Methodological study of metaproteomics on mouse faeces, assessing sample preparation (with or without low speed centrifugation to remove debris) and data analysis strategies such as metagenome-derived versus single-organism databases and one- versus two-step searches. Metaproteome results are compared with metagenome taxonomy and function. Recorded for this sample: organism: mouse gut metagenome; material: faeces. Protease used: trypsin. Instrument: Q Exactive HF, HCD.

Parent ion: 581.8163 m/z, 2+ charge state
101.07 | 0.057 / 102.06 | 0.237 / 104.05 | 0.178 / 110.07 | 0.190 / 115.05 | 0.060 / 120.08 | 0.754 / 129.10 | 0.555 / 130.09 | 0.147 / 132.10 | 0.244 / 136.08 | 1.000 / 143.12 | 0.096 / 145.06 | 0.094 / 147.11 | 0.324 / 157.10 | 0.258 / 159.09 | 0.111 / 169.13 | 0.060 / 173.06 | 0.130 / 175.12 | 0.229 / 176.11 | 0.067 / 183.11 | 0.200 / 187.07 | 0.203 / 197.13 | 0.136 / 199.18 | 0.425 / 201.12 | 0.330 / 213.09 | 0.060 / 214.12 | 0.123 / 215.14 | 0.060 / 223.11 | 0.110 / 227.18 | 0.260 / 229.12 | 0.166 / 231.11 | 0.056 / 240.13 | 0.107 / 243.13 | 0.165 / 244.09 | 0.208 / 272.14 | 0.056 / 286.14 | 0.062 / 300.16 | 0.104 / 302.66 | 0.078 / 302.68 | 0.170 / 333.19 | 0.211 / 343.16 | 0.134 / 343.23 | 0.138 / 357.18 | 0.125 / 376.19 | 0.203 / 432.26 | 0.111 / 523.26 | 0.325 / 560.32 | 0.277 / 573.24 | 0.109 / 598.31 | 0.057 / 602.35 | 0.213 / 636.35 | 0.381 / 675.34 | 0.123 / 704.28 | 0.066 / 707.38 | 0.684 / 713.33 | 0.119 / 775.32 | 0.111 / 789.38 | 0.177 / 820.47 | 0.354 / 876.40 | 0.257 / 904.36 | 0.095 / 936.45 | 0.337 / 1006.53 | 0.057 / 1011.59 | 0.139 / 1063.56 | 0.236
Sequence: VGGELALFSNR, 0.99
Mods: none
Calculated monoisotopic mass: 1161.6142 Da
Mass error: +3.3 ppm
Intensity explained: 39%
Bonds covered: 9 of 10
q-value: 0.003
Order not shown by the fragments: S9-N10
Fragment annotation: 120.08 imm(F), 707.38 y(6), 129.10 a(2), 636.35 y(5), 820.47 y(7), 523.26 y(4), 157.10 b(2), 102.06 imm(E), 1063.56 y(10), 175.12 y(1), 244.09 internal GGE, 376.19 y(3), 343.16 b(4), 357.18 internal GGEL, 214.12 b(3), 300.16 internal GEL, 1006.53 y(9), 272.14 y(2)-NH3